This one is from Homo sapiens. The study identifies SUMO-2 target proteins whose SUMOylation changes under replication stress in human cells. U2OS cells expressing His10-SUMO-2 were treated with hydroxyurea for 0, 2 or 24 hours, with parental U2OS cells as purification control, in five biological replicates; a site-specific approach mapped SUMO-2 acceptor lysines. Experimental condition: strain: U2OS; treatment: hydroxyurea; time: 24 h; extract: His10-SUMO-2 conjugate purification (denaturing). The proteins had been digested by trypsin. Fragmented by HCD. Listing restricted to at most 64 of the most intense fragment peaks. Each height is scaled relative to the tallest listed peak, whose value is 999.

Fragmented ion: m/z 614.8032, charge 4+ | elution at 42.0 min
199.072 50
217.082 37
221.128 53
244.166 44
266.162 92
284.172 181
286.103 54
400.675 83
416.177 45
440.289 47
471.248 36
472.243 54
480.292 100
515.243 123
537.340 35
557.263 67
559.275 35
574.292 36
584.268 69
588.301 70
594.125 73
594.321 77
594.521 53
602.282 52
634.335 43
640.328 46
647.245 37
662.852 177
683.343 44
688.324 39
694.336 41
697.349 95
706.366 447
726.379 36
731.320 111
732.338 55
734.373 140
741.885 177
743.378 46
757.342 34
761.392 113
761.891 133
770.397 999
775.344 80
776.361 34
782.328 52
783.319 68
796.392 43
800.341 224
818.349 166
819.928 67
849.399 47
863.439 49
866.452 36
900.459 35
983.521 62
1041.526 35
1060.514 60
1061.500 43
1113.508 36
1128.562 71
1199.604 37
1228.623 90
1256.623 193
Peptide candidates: {"[Carbamyl]-KEDVSESVGASGQRPVFC[Carbamidomethyl]PVHK": 0.99}
Precursor error: -3.1 ppm
Cleavages seen: 14 of 21
Organism: Homo sapiens
Order not shown by the fragments: K1-D3, Q13-R14, P15-F17, P19-V20, H21-K22
Fragment matches:
770.397 → y14^2
706.366 → y12^2
800.341 → b7-H2O
284.172 → y2
741.885 → y13^2
662.852 → y11^2
818.349 → b7
761.891 → y14-NH3^2
515.243 → b4
761.392 → y14-H2O^2
731.320 → b6
480.292 → y4
697.349 → y12-H2O^2
266.162 → y2-H2O
400.675 → b7-H2O^2
584.268 → b5-H2O
819.928 → y15^2
983.521 → y8
602.282 → b5
199.072 → SE-H2O internal
863.439 → y16^2
640.328 → y5
416.177 → b3
634.335 → y10^2
217.082 → SE internal
471.248 → y12^3